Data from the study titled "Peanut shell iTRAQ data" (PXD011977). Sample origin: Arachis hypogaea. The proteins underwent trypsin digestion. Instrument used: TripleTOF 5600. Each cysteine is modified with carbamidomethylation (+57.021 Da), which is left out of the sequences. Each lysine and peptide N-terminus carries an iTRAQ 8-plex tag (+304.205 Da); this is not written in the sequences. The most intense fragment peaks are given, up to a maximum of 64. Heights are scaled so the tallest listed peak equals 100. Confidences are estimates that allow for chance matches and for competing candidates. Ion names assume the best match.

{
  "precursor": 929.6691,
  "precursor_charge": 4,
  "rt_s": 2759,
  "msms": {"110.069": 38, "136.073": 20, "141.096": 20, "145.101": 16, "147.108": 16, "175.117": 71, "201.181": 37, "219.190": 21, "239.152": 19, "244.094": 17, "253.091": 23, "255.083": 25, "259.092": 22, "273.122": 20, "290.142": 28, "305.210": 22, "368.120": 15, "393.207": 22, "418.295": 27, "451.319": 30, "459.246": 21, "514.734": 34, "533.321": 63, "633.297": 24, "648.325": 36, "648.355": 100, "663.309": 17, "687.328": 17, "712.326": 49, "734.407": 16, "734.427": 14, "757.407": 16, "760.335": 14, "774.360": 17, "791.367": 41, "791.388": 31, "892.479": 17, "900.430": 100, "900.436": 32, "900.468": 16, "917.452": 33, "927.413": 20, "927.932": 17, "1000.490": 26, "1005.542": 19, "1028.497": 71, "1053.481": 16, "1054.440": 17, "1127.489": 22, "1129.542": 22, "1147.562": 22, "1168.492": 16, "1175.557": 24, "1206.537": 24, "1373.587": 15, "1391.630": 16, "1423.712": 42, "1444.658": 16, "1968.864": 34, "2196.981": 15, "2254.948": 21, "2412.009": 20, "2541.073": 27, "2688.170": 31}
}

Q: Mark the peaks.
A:
y1 +R	175.117
y2 +D	290.142
y5 +IME	663.309
y6 +Q	791.367
y8 +FD	1053.481
y9 +D	1168.492
y11++ +VR	712.326
y15++	927.413
y16 +D	1968.864
y18 +LD	2196.981
y19++ +G	1127.489
y21++ +SA	1206.537
y22 +E	2541.073
y23 +F	2688.170
b1 +L	418.295
b2 +D	533.321
b3 +D	648.355
b4++ +H	393.207
b5 +D	900.436
b6 +Q	1028.497
b7 +F	1175.557
b9 +ES	1391.630
y2-NH3	273.122
y6-NH3	774.360
b9-H2O++	687.328
b10-H2O	1444.658
a6	1000.490
a7	1147.562
int(DQ)	244.094
int(DH)	253.091
int(DDH)	368.120
imm. H	110.069
whole tag	305.210

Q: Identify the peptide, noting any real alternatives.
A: LDDHDQFESAGLDDSVEDVRDFDQIMEDR
Estimated probability: 99%